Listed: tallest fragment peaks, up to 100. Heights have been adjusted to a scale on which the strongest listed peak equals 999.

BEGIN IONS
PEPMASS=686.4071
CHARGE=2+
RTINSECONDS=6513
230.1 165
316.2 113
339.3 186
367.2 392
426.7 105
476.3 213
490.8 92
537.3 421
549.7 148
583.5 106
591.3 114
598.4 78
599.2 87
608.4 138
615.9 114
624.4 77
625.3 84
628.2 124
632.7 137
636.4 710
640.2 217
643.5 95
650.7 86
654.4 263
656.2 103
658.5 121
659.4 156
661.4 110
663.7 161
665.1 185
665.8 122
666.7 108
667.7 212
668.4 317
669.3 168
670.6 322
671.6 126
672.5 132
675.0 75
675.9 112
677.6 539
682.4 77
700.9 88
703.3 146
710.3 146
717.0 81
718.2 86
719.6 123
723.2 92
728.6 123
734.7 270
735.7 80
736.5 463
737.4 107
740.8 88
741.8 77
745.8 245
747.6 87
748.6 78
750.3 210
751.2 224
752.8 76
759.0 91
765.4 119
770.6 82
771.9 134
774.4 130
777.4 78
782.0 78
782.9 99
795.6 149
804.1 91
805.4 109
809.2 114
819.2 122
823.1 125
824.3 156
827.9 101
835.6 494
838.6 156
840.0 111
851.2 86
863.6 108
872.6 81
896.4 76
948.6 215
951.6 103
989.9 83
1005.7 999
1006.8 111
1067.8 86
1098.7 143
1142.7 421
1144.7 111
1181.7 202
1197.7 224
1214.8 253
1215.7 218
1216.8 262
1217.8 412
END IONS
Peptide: (+229.16)-HGLVPFAFVR
How sure: 0.99
Precursor mass error: -2.1 ppm
Explained intensity: 31%
Backbone bonds with an ion: 7 of 9
From protein: Serine/arginine-rich splicing factor 9 (SRSF9, Q13242)
Protein positions: 49-58
Taxon: Homo sapiens
Order taken from the database: P5-A7
Fragment matches: [(339.3, "a1+"), (367.2, "b1+"), (537.3, "b3+"), (608.4, "a4+"), (636.4, "b4+"), (677.6, "p-H2O++"), (736.5, "y6+"), (737.4, "y6+ isotope"), (835.6, "y7+"), (948.6, "y8+"), (951.6, "b7+"), (1005.7, "y9+"), (1006.8, "y9+ isotope"), (1098.7, "b8+"), (1197.7, "b9+")]

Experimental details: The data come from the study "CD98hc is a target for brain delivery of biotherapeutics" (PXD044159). Sample organism: Homo sapiens. The digest was prepared with trypsin. MS instrument: Orbitrap Fusion | fragmentation: CID. Fragments were measured at unit resolution, so match them within 0.5 m/z.